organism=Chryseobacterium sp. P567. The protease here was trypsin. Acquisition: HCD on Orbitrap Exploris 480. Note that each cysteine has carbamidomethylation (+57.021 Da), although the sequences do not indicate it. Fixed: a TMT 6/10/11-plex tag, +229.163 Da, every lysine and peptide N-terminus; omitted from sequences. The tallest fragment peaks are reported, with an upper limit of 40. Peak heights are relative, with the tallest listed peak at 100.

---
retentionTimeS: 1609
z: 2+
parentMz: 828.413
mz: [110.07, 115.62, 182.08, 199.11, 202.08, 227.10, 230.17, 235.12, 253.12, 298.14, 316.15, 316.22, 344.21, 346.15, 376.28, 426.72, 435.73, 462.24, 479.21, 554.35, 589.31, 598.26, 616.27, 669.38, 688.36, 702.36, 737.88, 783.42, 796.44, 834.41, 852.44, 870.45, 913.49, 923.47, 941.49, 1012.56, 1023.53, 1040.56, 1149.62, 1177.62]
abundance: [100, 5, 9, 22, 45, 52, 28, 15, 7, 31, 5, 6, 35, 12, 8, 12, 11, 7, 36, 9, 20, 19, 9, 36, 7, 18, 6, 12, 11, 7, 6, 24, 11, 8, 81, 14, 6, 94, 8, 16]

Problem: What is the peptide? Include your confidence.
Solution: NPLDNSAVHPEAY
Confidence: 0.99

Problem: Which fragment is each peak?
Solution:
- 110.07: imm(H)
- 182.08: y1
- 199.11: internal PE-CO
- 227.10: internal PE
- 230.17: cleaved tag
- 235.12: internal HP
- 253.12: y2
- 298.14: internal PEA
- 316.22: a1
- 344.21: b1
- 479.21: y4
- 554.35: b3
- 589.31: b9^2+
- 598.26: y5-H2O
- 616.27: y5
- 669.38: b4
- 702.36: b11^2+
- 737.88: b12^2+
- 783.42: b5
- 852.44: b6-H2O
- 870.45: b6
- 913.49: a7
- 923.47: b7-H2O
- 941.49: b7
- 1012.56: a8
- 1023.53: b8-NH3
- 1040.56: b8
- 1149.62: a9
- 1177.62: b9

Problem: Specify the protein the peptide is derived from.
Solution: RNA-binding transcriptional accessory protein (EG352_05060, A0AAD0YU47, Chryseobacterium indologenes), residues 547 to 559 (shared; other genes: 5).

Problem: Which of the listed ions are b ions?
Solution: b1, b3, b4, b5, b6, b7, b8, b9, b11 and b12.